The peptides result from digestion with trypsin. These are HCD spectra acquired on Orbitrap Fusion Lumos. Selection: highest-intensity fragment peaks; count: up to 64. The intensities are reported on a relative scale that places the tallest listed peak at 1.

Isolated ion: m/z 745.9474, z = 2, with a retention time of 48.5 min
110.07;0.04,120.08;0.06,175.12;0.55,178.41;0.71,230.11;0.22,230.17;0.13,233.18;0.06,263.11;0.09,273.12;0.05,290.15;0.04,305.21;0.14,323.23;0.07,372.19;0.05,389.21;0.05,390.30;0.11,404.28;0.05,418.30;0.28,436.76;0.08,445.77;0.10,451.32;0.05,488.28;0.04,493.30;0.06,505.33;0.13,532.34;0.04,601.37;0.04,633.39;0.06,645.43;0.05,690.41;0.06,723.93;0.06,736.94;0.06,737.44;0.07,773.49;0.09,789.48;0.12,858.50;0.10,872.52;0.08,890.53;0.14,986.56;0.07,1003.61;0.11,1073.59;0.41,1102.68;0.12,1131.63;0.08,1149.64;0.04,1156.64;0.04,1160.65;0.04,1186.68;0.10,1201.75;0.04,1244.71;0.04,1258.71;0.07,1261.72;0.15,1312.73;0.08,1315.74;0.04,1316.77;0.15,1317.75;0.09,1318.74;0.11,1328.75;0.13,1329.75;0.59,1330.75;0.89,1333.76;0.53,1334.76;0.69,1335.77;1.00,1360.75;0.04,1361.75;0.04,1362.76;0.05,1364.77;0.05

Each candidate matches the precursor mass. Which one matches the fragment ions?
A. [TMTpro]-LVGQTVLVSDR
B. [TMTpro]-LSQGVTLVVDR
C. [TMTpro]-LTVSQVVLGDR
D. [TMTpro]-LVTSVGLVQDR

B, i.e. [TMTpro]-LSQGVTLVVDR. Per candidate, the matched b and y ions number 6 for A, 18 for B, 6 for C and 6 for D.

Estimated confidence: almost certain, 99%
Identified fragments:
y1: 175.12
y2-NH3: 273.12
y2: 290.15
tag ion: 305.21
y3-NH3: 372.19
y3: 389.21
a1: 390.30
b1: 418.30
y4: 488.28
b2: 505.33
y5: 601.37
b3: 633.39
b4: 690.41
precursor-H2O(2+): 736.94
precursor-NH3(2+): 737.44
b5: 789.48
y8: 858.50
b6-H2O: 872.52
b6: 890.53
y9: 986.56
b7: 1003.61
y10: 1073.59
b8: 1102.68
b9: 1201.75
b10: 1316.77